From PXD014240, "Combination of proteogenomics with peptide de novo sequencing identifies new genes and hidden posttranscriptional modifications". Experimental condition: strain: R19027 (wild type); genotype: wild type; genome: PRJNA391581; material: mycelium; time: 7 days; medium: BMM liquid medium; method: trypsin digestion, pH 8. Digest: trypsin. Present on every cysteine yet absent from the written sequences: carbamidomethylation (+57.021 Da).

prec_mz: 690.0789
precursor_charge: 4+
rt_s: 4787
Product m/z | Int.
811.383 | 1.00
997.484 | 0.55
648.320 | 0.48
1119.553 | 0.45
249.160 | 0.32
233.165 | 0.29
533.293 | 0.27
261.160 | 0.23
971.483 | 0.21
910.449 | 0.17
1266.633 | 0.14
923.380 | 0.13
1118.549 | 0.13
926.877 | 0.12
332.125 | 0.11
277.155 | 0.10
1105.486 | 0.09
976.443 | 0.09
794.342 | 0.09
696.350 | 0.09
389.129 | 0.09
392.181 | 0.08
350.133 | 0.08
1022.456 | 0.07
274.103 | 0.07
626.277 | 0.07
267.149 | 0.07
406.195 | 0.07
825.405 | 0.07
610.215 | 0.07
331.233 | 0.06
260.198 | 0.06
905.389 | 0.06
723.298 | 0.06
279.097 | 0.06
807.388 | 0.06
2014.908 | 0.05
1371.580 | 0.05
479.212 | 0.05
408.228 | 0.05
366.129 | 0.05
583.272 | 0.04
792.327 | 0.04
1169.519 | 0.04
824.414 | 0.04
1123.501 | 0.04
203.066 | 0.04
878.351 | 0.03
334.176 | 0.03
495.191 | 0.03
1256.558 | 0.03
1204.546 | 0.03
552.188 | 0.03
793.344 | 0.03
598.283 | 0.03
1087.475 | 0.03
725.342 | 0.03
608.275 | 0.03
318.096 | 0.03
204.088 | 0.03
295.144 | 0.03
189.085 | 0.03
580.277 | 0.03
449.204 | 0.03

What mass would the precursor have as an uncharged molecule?
Taking the proton mass 1.00728 off the m/z and then multiplying by 4 gives 2756.286 Da.

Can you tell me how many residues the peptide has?
Length: 25 residues.

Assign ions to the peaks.
* 260.198 = y2 +LK
* 331.233 = y3 +A
* 533.293 = y5 +SD
* 267.149 = y5++
* 648.320 = y6 +D
* 811.383 = y7 +Y
* 406.195 = y7++
* 910.449 = y8 +V
* 997.484 = y9 +S
* 277.155 = b2 +LY
* 392.181 = b3 +D
* 479.212 = b4 +S
* 626.277 = b5 +F
* 608.275 = b5-H2O
* 249.160 = a2
* 598.283 = a5
* 203.066 = internal-DS
* 274.103 = internal-SDA
* 279.097 = internal-YD
* 318.096 = internal-DSD
* 332.125 = internal-DSF-H2O
* 334.176 = internal-SFV
* 350.133 = internal-DSF
* 366.129 = internal-YDS
* 389.129 = internal-DSDA
* 449.204 = internal-DSFV

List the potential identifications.
1. LYDSFVEALDAHDNGISVYDSDALK (confidence 0.99)
Further peaks fit a co-eluting peptide: IFFFQISDAYK, charge 2, m/z 689.86; its peaks: b2 261.160, b3 408.228, y5 583.272, y7 824.414, y8 971.483, y9 1118.549